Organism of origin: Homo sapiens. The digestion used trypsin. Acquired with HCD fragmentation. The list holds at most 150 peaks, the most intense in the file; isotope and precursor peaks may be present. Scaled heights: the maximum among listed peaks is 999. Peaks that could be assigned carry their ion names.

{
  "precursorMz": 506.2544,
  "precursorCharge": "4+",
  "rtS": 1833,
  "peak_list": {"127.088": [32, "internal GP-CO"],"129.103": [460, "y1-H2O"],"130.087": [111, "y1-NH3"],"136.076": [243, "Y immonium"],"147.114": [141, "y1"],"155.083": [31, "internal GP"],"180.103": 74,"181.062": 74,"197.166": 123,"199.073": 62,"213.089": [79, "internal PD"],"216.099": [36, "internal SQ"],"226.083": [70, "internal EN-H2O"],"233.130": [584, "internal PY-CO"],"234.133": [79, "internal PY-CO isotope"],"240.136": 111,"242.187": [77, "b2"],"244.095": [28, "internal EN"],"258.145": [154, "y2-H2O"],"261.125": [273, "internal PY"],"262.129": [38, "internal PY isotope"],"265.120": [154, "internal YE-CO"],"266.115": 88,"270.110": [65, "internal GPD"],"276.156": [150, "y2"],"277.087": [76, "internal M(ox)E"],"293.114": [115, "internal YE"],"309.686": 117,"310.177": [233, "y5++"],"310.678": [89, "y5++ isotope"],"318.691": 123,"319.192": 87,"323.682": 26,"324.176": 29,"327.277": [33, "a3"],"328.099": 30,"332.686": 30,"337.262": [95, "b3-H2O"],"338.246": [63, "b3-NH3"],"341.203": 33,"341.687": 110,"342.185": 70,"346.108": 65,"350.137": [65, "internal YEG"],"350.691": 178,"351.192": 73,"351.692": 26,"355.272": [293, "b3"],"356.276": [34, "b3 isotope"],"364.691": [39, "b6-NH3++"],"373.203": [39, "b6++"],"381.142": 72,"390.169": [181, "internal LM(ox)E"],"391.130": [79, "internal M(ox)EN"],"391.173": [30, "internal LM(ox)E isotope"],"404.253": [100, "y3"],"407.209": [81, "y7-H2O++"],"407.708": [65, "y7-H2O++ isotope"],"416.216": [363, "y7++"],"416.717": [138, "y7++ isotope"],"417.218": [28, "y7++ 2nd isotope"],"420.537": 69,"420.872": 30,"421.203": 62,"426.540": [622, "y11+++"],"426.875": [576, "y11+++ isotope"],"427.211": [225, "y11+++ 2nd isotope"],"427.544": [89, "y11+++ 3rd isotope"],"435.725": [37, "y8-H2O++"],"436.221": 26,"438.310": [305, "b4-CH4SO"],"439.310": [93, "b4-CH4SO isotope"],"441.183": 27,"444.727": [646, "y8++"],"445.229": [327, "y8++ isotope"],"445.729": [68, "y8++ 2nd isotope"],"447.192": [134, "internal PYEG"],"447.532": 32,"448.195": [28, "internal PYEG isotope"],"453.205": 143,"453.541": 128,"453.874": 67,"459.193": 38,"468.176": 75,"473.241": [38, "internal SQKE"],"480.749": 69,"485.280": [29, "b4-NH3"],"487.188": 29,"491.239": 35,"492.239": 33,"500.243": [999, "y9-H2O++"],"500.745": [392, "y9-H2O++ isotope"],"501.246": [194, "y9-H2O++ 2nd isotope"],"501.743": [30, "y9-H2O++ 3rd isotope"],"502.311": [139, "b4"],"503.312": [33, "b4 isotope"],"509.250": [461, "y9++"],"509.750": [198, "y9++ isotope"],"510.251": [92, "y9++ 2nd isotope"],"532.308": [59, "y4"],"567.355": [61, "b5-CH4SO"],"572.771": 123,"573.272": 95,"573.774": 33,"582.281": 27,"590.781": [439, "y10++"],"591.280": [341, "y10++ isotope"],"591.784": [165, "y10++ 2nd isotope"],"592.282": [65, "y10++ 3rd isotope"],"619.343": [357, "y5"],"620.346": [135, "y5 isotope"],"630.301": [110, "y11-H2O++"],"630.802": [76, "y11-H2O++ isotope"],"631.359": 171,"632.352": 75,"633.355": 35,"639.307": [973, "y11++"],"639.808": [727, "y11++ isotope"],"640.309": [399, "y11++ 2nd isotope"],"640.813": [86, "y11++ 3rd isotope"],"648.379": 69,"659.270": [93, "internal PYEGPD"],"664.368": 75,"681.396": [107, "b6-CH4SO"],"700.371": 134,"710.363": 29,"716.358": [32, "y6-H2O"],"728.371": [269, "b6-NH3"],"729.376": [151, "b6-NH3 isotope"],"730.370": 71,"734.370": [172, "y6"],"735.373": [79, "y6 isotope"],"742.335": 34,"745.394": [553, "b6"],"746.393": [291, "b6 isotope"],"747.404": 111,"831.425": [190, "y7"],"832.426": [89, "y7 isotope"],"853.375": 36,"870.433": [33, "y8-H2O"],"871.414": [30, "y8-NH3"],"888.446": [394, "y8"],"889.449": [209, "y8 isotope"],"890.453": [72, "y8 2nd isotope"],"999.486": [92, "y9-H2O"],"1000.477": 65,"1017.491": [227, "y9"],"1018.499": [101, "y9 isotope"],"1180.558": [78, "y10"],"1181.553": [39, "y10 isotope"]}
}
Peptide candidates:
  KLLM(ox)ENPYEGPDSQKEK, probability 0.99
Modifications: oxidation on M4
Formula: C87H140N22O31S
Monoisotopic mass: 2020.9776 Da
Backbone bonds with an ion: 14 of 16
Species: Homo sapiens
Order not shown by the fragments: K1-L2, E5-N6